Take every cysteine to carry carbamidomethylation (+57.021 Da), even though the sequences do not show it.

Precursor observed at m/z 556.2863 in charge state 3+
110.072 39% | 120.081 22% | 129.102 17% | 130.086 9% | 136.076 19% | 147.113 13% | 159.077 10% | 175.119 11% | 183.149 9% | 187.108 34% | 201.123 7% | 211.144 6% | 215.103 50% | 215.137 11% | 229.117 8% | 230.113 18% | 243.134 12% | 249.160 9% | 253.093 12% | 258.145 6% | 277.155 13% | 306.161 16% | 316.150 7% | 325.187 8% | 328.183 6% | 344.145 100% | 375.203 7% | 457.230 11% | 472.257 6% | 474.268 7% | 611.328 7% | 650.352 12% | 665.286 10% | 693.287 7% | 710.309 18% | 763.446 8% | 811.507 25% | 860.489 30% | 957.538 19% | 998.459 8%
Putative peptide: LEHDTNPPINFLEK (confidence 90%)
Elemental formula: C75H115N19O24 | Mass error: +0.5 ppm | Matched intensity: 36% | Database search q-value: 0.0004 | Neutral mass: 1665.837 Da
Assignments:
110.072 immonium H
860.489 y7
120.081 immonium F
957.538 y8
710.309 b6
129.102 y1-H2O
147.113 y1
650.352 y5
243.134 b2
215.137 a2
130.086 y1-NH3
325.187 internal-PIN
375.203 internal-INF
693.287 b6-NH3
258.145 y2-H2O
472.257 internal-PINF

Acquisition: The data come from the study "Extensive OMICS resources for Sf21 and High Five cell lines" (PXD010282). Organisms in this study: Spodoptera frugiperda and Trichoplusia ni. The sample: strain: Sf21; material: cells; extract: tryptic peptides, high pH reversed-phase prefractionated; method: MaxQuant Andromeda peak list, HCD FTMS. The digesting enzyme was trypsin. Fragments with a clear isotope pattern were recalculated as singly charged ions.